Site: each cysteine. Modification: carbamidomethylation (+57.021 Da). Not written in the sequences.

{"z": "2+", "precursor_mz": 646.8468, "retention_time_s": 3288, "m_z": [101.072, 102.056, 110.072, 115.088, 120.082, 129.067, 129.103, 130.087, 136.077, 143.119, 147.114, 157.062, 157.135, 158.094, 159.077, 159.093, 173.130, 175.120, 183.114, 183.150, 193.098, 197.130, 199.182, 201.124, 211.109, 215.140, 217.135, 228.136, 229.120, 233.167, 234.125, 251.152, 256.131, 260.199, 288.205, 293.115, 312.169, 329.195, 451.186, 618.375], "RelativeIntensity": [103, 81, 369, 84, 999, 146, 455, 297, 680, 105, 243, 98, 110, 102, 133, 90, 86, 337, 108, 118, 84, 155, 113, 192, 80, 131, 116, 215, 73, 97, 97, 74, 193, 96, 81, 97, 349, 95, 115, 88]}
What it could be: not identified
Measured neutral mass: 1291.679 Da

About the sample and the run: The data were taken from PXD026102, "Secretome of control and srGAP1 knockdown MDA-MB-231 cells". Taxon: Homo sapiens. The study asks how knockdown of the Rho GTPase-activating protein srGAP1 changes the proteins secreted by MDA-MB-231 breast cancer cells, in relation to metastasis. Conditioned media from control and srGAP1 shRNA knockdown cells were compared by label-free proteomics, with three biological replicates each measured in technical duplicate. Sample conditions: strain: MDA-MB-231; material: conditioned medium (secretome); health: breast cancer; time: 48 h conditioning. Enzyme: trypsin. Tandem mass spectra were obtained on Q Exactive HF.